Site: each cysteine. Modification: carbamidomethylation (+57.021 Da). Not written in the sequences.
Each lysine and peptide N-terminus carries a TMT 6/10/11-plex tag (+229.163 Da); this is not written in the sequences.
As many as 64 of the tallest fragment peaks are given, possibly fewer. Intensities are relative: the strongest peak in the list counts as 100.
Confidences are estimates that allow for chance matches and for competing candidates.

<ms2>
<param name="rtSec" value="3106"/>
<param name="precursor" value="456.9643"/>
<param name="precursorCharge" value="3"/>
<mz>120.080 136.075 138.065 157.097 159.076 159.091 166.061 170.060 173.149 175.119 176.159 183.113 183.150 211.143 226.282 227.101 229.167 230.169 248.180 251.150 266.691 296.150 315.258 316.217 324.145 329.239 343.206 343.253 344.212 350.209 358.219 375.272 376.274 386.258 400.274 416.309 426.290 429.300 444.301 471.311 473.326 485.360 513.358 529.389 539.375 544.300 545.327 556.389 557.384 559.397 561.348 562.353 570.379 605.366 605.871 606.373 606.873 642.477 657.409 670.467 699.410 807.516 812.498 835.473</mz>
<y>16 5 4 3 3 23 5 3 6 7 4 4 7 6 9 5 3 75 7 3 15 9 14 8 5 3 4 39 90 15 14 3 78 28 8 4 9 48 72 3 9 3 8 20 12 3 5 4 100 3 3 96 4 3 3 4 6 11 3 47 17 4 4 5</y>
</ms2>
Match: LTLIHWK
Probability correct: 99%
Modifications: only the fixed ones; Error: +1.2 ppm; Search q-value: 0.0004; Protein's organism: Homo sapiens; Measured neutral mass: 1367.871 Da
Fragment annotation: b3 = 557.38, y2 = 562.35, y1 = 376.27, tag ion = 230.17, b2 = 444.30, b4 = 670.47, b1 = 343.25, imm(W) = 159.09, a3 = 529.39, y3 = 699.41, y3 2+ = 350.21, a1 = 315.26, b3-H2O = 539.38, a4 = 642.48, internal HW-CO = 296.15, b2-H2O = 426.29, internal HW = 324.15, y2-NH3 = 545.33, y4 = 812.50, a2 = 416.31, internal IH = 251.15

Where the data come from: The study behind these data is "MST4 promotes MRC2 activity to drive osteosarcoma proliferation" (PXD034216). Derived from Homo sapiens. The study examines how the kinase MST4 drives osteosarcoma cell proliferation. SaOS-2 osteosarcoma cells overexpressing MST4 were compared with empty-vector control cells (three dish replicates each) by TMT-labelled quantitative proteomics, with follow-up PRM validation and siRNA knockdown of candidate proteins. Sample details: strain: SaOS-2; material: osteosarcoma cells; tmt mix: MST4 overexpression and empty vector control, three replicates each. Enzyme: trypsin. Acquisition: HCD on Orbitrap Fusion.